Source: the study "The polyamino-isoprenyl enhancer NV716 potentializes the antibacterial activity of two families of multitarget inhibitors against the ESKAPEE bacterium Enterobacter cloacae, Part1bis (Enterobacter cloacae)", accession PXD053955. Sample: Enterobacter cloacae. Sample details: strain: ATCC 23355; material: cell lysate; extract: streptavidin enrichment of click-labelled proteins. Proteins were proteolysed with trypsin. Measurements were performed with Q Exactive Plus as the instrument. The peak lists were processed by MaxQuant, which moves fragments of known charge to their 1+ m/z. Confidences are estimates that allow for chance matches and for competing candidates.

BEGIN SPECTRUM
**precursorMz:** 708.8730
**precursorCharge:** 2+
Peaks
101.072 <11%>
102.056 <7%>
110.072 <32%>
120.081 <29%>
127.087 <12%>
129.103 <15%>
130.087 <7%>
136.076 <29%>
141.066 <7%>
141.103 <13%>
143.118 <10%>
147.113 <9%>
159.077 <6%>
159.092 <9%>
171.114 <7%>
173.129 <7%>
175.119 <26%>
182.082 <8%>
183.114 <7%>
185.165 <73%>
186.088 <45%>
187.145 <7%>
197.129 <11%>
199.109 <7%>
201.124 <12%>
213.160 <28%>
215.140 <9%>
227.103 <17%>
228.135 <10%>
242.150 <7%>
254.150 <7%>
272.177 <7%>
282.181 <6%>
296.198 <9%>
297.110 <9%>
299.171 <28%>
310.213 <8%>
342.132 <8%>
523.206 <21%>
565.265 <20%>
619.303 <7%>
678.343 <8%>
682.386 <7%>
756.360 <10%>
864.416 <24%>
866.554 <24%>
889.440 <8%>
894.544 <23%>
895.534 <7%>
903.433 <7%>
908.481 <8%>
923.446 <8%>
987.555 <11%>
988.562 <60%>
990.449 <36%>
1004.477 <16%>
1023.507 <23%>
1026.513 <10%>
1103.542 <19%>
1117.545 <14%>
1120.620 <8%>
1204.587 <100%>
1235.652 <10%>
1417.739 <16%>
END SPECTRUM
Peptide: LVSIDRPLPEDY
Certainty: confident
Not ruled out: none in contention
Mods: none | Monoisotopic mass: 1415.7296 Da | Precursor mass error: +1.3 ppm | Cleavages seen: 7 of 11 | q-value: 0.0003 | Neutral mass: 1415.731 Da | Residues the ladder does not order: L1-V2, R6-L8, P9-E10
Assignments:
182.082 → y1
297.110 → y2
523.206 → y4
889.440 → y7
1004.477 → y8
1117.545 → y9
1204.587 → y10
213.160 → b2
894.544 → b8
1120.620 → b10
1235.652 → b11
282.181 → b3-18
185.165 → a2
866.554 → a8
342.132 → int. PED
102.056 → imm(E)
136.076 → imm(Y)